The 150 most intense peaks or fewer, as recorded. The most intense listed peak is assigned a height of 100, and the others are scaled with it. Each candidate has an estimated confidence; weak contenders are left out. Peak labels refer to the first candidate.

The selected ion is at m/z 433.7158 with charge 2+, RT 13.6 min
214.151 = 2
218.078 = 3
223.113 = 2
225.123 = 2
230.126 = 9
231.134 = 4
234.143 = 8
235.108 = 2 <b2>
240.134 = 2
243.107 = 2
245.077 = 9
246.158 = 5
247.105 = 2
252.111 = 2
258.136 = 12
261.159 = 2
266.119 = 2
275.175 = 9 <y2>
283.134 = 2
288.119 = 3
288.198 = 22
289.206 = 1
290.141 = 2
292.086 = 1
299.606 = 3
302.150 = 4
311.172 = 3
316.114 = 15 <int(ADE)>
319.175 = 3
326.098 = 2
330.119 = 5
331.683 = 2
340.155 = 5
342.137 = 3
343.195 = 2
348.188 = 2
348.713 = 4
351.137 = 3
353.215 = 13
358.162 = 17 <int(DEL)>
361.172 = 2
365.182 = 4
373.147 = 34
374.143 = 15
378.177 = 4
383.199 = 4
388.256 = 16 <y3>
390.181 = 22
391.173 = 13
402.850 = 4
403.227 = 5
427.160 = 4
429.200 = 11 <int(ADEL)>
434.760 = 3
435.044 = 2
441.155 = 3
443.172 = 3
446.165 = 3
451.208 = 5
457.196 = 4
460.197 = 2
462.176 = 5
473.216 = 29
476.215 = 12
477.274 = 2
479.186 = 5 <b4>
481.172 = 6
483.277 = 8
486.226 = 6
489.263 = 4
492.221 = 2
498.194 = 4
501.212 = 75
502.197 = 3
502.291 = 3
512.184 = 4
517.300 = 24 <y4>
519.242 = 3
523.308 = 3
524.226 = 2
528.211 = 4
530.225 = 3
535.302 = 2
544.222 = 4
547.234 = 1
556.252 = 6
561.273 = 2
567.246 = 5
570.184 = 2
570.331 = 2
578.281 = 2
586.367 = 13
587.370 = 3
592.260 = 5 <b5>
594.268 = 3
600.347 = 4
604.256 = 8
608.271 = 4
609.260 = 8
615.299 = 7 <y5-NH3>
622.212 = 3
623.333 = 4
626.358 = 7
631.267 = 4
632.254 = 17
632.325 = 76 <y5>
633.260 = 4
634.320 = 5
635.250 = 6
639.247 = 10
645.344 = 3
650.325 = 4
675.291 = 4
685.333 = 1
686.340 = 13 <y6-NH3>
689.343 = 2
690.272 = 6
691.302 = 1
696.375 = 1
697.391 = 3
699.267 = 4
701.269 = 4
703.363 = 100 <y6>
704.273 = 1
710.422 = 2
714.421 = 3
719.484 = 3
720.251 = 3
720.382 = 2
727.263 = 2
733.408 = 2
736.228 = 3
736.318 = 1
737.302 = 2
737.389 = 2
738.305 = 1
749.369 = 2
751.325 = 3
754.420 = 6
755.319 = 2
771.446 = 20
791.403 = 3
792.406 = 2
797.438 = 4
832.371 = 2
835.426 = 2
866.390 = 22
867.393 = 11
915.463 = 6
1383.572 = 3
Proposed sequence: YADELQK (99%)
Formula: C38H59N9O14
Monoisotopic mass: 865.4181 Da
Explained intensity: 29%
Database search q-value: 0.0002
Protein match: CTP synthase (pyrG, A5FHA4)
Residues: 472-478
Precursor neutral mass: 865.417 Da
Residues the ladder does not order: Q6-K7

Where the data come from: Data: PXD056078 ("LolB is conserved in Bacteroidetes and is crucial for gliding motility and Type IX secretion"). The sample is from Flavobacterium johnsoniae. enzyme=trypsin. Instrument of acquisition: timsTOF Pro.